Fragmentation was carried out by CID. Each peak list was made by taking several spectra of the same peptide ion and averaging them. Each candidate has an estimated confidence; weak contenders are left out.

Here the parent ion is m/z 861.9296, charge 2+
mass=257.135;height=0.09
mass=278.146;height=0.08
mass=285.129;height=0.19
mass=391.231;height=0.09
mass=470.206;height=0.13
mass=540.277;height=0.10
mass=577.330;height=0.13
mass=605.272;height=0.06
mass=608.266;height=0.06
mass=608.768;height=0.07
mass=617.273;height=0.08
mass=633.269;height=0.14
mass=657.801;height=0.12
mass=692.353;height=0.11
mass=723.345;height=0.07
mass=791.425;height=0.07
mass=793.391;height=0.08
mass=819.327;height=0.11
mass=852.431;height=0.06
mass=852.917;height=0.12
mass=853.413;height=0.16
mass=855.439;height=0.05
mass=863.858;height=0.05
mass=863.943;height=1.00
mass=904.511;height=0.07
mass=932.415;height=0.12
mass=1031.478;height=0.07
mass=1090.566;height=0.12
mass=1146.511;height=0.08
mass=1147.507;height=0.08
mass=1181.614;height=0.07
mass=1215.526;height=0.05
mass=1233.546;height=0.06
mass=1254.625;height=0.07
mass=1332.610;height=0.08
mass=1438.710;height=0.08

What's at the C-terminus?
K, lysine.

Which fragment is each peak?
[(278.146, "y(2)"), (391.231, "y(3)"), (577.330, "y(5)"), (692.353, "y(6)"), (791.425, "y(7)"), (904.511, "y(8)"), (1090.566, "y(10)"), (1438.710, "y(13)"), (793.391, "y(14) 2+"), (285.129, "b(2)"), (470.206, "b(4)"), (633.269, "b(5)"), (819.327, "b(7)"), (932.415, "b(8)"), (1031.478, "b(9)"), (1146.511, "b(10)"), (1233.546, "b(11)"), (617.273, "b(11) 2+"), (1332.610, "b(12)"), (723.345, "b(13) 2+"), (1215.526, "b(11)-H2O"), (608.266, "b(11)-H2O 2+"), (608.768, "b(11)-NH3 2+"), (657.801, "b(12)-H2O 2+"), (257.135, "a(2)"), (605.272, "a(5)"), (852.917, "p-H2O 2+"), (853.413, "p-NH3 2+"), (1147.507, "b(10) isotope")]

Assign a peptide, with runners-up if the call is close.
HFGQYGEIVDSVIMK 0.99

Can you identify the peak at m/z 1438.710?
Ion y(13) is the peak at m/z 1438.710: the last 13 residues (GQYGEIVDSVIMK), charge 1+.